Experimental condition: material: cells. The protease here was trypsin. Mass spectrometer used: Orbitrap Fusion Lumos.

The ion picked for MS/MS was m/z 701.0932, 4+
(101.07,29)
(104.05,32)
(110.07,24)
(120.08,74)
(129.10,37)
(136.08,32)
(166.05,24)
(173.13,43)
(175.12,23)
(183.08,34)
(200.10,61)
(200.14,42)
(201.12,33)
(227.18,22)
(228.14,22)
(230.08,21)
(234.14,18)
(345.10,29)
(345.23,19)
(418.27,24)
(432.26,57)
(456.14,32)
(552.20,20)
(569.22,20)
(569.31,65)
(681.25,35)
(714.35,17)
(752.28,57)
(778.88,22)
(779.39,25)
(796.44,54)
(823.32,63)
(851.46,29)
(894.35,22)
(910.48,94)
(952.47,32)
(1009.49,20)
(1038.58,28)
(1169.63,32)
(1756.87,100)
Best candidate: AQQNDDLLFSIEEEMKNNLHSGIR
Certainty: 0.99
PTMs: none
Molecular formula: C118H189N35O42S
Monoisotopic mass: 2800.3450 Da
Mass error: -0.5 ppm
Stretches of unproven order: A1-Q2, Q3-L8, S10-I11, G22-I23
Assigned peaks:
ion	m/z
y1	175.12
y3	345.23
y4	432.26
y5	569.31
y6 3+	228.14
y7	796.44
y8	910.48
y9	1038.58
y10	1169.63
y12 2+	714.35
y13 2+	778.88
y15	1756.87
y16 2+	952.47
b2	200.10
b2-NH3	183.08
SI-CO internal	173.13
SI internal	201.12
LL internal	227.18
ND internal	230.08
NDD internal	345.10
imm(Q)	101.07
imm(M)	104.05
imm(H)	110.07
imm(F)	120.08